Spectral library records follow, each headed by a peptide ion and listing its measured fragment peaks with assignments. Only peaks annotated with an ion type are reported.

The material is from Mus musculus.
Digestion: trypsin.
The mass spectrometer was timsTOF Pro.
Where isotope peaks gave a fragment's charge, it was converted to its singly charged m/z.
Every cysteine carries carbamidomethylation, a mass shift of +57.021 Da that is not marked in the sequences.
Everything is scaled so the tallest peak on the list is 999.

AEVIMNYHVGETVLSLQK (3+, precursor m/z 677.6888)
275.172 140 y_2
388.254 169 y_3
475.290 107 y_4
514.244 111 int. NYHV
546.213 427 int. MNYH
613.292 167 b_11-H2O²⁺
687.371 337 y_12²⁺
788.483 152 y_7
809.915 999 y_14²⁺
974.550 797 y_9
1073.620 231 y_10
1731.913 721 y_15
ID confidence: very strong, 99%

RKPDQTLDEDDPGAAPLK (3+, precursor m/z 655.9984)
355.189 47 b_6-NH3²⁺
357.246 105 y_3
410.277 25 y_4-H2O
411.234 57 b_7-H2O²⁺
428.281 60 y_4
497.276 132 b_4
556.342 39 y_6
612.304 30 y_12-NH3²⁺
625.346 56 b_5
648.301 28 b_11-H2O²⁺
653.393 733 y_7
671.320 40 y_13²⁺
709.372 44 b_6-NH3
726.378 114 b_6
768.417 67 y_8
839.473 108 b_7
883.449 169 y_9
954.500 230 b_8
994.499 27 y_10-H2O
1012.490 57 y_10
1127.516 147 y_11
1198.561 188 b_10
1240.620 23 y_12
1313.599 449 b_11
1538.713 53 b_14
1609.741 291 b_15
1965.988 999 p
ID confidence: very strong, 99%